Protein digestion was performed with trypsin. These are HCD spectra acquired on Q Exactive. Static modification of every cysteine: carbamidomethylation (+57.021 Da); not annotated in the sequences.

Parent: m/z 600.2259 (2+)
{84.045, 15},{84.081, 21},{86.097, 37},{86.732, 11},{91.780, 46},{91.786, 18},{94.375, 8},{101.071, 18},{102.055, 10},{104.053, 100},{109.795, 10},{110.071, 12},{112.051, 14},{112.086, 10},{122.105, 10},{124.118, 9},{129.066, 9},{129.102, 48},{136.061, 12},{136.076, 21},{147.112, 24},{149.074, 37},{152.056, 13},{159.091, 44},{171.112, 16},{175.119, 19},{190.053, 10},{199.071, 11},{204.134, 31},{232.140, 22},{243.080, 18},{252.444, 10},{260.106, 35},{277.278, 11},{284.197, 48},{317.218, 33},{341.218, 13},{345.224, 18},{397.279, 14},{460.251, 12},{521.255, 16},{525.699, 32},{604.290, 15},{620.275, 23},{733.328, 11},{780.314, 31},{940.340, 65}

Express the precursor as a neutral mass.
In daltons, 1198.437, from (m/z − 1.00728) × 2.

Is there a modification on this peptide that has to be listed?
None to report.

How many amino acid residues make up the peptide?
Residue count: 9.

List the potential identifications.
MQCCCDLGR
Assignment confidence: secure

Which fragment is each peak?
84.045 → imm Q-NH3
86.097 → imm L/I
101.071 → imm Q
104.053 → imm M
112.086 → imm R-NH3
175.119 → y1
232.140 → y2
243.080 → b2-NH3
260.106 → b2
345.224 → y3
460.251 → y4
525.699 → y8-H2O++
620.275 → y5
780.314 → y6
940.340 → y7

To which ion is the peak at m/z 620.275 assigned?
The peak at m/z 620.275 is assigned to y5, which represents the last 5 residues (CDLGR), charge 1+.

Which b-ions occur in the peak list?
b2.

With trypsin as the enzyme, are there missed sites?
None present.